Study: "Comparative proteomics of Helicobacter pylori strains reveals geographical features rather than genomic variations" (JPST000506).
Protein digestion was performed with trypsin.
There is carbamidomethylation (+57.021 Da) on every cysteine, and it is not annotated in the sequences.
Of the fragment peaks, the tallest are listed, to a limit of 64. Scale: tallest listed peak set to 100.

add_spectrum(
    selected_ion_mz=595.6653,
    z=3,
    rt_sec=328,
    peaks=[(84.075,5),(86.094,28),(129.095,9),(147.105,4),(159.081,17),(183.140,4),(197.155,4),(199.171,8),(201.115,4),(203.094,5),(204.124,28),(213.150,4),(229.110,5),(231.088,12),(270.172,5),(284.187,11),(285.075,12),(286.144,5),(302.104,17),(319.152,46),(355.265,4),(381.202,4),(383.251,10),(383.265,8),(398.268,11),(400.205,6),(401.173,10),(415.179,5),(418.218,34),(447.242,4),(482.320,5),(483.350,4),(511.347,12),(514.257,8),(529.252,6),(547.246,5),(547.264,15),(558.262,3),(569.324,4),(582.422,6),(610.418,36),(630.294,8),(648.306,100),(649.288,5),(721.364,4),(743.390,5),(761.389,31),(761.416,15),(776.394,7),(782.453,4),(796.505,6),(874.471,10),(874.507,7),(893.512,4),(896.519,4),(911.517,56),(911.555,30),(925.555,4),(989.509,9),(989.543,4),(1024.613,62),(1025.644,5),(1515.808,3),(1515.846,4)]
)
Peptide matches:
1) KVGILVWDLITEVN(deam)GK, probability 99%
Modifications: deamidation on N14
Chemical formula: C83H137N19O24
Calculated monoisotopic mass: 1784.0084 Da
Precursor mass error: -19.2 ppm
Share of listed intensity explained: 72%
Bonds covered: 12 of 15
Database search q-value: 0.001
From protein: HtrA (htrA, A0A5P6A7K8)
Neutral mass: 1783.974 Da
Fragment annotation: 86.094 [immonium L/I]; 147.105 [y1]; 204.124 [y2]; 229.110 [int. DL]; 270.172 [int. VGI]; 284.187 [int. GIL]; 302.104 [int. WD]; 319.152 [y3]; 381.202 [y7^2]; 383.265 [int. VGIL]; 398.268 [b4]; 400.205 [y4-H2O]; 401.173 [int. VWD]; 418.218 [y4]; 447.242 [b8-H2O^2]; 483.350 [a5]; 511.347 [b5]; 514.257 [int. LVWD]; 529.252 [y5-H2O]; 547.264 [y5]; 569.324 [b10^2]; 582.422 [a6]; 610.418 [b6]; 630.294 [y6-H2O]; 648.306 [y6]; 743.390 [y7-H2O]; 761.416 [y7]; 782.453 [b14-H2O^2]; 796.505 [b7]; 874.471 [y8]; 893.512 [b8-H2O]; 911.517 [b8]; 989.509 [y9]; 1024.613 [b9]